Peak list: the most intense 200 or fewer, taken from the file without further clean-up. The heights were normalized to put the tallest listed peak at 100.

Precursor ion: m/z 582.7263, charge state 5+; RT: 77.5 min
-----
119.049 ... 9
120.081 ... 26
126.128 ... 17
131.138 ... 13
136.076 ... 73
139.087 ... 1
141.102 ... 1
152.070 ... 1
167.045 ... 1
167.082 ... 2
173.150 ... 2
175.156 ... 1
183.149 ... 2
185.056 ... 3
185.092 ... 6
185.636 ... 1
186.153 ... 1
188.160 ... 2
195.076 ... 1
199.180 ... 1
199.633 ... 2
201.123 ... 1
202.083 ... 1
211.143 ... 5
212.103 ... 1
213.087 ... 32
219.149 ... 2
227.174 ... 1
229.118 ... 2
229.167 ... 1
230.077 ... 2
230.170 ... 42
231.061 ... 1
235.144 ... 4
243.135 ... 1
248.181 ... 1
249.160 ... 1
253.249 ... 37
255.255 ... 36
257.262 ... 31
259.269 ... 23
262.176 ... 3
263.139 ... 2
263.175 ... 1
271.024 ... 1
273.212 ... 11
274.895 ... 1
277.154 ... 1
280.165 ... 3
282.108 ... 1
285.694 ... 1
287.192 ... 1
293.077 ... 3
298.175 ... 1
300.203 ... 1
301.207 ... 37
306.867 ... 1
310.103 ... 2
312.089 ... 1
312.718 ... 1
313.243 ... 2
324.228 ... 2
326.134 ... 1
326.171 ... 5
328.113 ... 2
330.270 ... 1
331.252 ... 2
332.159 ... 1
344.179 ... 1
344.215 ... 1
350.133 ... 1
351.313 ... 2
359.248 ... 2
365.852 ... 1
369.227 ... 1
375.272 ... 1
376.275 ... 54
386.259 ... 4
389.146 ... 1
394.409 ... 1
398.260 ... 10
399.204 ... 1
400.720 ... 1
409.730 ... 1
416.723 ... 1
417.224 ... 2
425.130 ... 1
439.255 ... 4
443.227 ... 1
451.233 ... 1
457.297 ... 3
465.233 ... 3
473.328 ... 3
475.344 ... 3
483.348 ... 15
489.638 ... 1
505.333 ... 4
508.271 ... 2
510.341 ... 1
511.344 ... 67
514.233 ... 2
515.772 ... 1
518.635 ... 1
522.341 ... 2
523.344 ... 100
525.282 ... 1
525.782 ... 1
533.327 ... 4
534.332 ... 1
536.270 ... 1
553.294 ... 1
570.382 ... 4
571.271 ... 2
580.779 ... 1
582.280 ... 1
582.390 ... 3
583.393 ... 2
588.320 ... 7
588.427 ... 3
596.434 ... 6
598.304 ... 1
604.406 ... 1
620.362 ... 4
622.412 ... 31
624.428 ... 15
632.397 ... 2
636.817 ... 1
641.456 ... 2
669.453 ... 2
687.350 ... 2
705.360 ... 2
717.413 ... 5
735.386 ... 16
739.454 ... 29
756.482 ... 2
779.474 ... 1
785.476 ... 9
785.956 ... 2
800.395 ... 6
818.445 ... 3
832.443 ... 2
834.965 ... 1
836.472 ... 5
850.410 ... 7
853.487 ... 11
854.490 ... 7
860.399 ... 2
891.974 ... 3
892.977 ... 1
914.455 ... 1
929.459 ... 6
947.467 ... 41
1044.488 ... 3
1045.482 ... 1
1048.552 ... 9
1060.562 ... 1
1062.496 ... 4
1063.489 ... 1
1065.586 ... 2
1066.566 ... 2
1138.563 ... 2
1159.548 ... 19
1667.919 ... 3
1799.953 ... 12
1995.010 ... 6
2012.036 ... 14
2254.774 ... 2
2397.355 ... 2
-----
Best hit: [TMT6plex]-APLIDNPDFK[TMT6plex]DDPDLYVFK[TMT6plex]
How sure: 99%
Other contenders: none found
Formula: C128[13C]12H212N25[15N]3O38; Precursor mass error: +4.1 ppm; Source protein: Calreticulin (KIW84_064128, A0A9D4WAS3); Residues: 297-315; Species: Pisum sativum; Precursor neutral mass: 2908.595 Da
Assigned peaks: 120.081 F immonium, 126.128 reporter, 131.138 reporter, 136.076 Y immonium, 183.149 PL-CO internal, 185.092 PD-CO internal, 199.180 LI-CO internal, 201.123 ID-CO internal, 202.083 DN-CO internal, 211.143 PL internal, 212.103 NP internal, 213.087 PD internal, 227.174 LI internal, 229.118 ID internal, 230.077 DN internal, 230.170 cleaved tag, 231.061 DD internal, 235.144 YV-CO internal, 249.160 LY-CO internal, 262.176 y2 2+, 263.139 YV internal, 273.212 a1, 277.154 LY internal, 301.207 b1, 324.228 PLI internal, 326.171 PDL internal, 328.113 DDP internal, 359.248 y1-NH3, 376.275 y1, 398.260 b2, 439.255 PLID internal, 483.348 a3, 505.333 y2-H2O, 511.344 b3, 523.344 y2, 553.294 PLIDN internal, 588.320 K[TMT6plex]DD internal, 596.434 a4, 620.362 DFK[TMT6plex] internal, 622.412 y3, 624.428 b4, 717.413 PDFK[TMT6plex] internal, 735.386 DFK[TMT6plex]D internal, 739.454 b5, 785.476 y4, 832.443 PDFK[TMT6plex]D internal, 836.472 b6-NH3, 891.974 b12-NH3 2+, 947.467 PDFK[TMT6plex]DD internal, 1048.552 b8-NH3, 1065.586 b8, 1799.953 b12, 1995.010 b14-NH3, 2012.036 b14

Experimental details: The analysed material came from Lathyrus oleraceus subsp. oleraceus. Proteolytic enzyme: trypsin. Measurements were performed with Q Exactive as the instrument.